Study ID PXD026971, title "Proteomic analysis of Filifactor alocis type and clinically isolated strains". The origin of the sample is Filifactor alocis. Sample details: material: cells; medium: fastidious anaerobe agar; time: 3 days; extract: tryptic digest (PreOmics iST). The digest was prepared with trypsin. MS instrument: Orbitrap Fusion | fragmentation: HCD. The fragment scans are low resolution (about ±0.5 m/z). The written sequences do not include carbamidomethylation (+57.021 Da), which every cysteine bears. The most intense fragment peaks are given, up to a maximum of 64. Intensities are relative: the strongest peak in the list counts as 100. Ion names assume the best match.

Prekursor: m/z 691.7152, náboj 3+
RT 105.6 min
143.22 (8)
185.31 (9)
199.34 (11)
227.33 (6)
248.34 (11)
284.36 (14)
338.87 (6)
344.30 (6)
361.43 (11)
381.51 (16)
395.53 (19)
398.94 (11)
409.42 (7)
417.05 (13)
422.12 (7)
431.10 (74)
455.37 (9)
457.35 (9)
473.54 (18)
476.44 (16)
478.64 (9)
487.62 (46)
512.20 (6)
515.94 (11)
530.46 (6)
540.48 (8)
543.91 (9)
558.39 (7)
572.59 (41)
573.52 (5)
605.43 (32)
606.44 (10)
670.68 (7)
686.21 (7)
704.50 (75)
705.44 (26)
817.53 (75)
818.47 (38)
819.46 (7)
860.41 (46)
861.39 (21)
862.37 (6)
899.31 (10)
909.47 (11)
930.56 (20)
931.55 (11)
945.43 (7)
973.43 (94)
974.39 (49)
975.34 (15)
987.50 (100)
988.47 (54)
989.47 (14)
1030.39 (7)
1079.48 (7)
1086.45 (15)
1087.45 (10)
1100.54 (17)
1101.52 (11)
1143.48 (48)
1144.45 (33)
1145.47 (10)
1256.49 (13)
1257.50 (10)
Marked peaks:
y2 +TK: 248.34
y3 +L: 361.43
y4 +D: 476.44
y5 +E: 605.43
y6 +V: 704.50
y7 +I: 817.53
y7^2+: 409.42
y8 +I: 930.56
y9 +G: 987.50
y10 +I: 1100.54
y16^2+: 899.31
b5^2+: 338.87
b6^2+ +L: 395.53
b7 +A: 860.41
b7^2+: 431.10
b8 +L: 973.43
b8^2+: 487.62
b9 +I: 1086.45
b9^2+: 543.91
b10 +G: 1143.48
b10^2+: 572.59
b11 +I: 1256.49
y3-NH3: 344.30
a8: 945.43
y5 13C: 606.44
y6 13C: 705.44
y7 13C: 818.47
b7 13C: 861.39
y8 13C: 931.55
b8 13C: 974.39
y9 13C: 988.47
b9 13C: 1087.45
y10 13C: 1101.52
b10 13C: 1144.45
b11 13C: 1257.50
Peptide: M[Oxidation]EENRLALIGIIVEDLTK
ID confidence: very strong, 99%
Precursor mass error: +2.4 ppm; Backbone bonds with an ion: 13 of 17; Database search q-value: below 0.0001; From protein: Iron-only hydrogenase system regulator (HMPREF0389_01135, D6GSP8); Residues: 1-18; Organism: Filifactor alocis; Neutral mass: 2072.124 Da